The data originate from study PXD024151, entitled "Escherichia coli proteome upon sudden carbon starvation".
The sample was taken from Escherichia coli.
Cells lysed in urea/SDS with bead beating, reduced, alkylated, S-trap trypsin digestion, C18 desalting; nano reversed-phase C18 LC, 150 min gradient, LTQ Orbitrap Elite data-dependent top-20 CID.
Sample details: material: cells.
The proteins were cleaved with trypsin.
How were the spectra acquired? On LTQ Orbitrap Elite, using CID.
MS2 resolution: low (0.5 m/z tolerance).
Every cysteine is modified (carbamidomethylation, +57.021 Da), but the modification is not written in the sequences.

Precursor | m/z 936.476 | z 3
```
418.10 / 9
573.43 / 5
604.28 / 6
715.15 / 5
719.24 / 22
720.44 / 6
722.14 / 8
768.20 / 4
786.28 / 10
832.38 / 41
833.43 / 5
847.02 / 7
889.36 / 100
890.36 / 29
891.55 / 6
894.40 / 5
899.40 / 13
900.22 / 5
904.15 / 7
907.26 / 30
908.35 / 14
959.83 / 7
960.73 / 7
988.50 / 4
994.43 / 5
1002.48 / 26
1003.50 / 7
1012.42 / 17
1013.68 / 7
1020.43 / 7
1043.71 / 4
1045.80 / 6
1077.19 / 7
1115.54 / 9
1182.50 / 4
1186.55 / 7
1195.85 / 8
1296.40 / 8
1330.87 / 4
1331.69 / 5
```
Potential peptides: {"GKFM[+15.9949]QEAVPEGTGAMAAIIGLDDASIAK": 0.85, "GKFMQEAVPEGTGAM[+15.9949]AAIIGLDDASIAK": 0.05}
Formula: C121H199N31O41S2
Share of listed intensity explained: 61%
Backbone bonds with an ion: 9 of 27
Protein match: Malonyl CoA-acyl carrier protein transacylase (fabD, P0AAI9)
Protein's organism: Escherichia coli
Observed mass: 2806.406 Da
Residues whose order the peaks leave open: G1-V8, P9-A16, D23-A24, S25-K28
Peak identities, taking the likeliest candidate: 418.10 -> y4 | 604.28 -> y6 | 719.24 -> y7 | 832.38 -> y8 | 889.36 -> y9 | 1002.48 -> y10 | 1115.54 -> y11 | 1186.55 -> y12 | 907.26 -> b8 | 847.02 -> b17(2+) | 959.83 -> b19(2+) | 988.50 -> b20(2+) | 833.43 -> y8 iso1 | 908.35 -> b8 iso1 | 1003.50 -> y10 iso1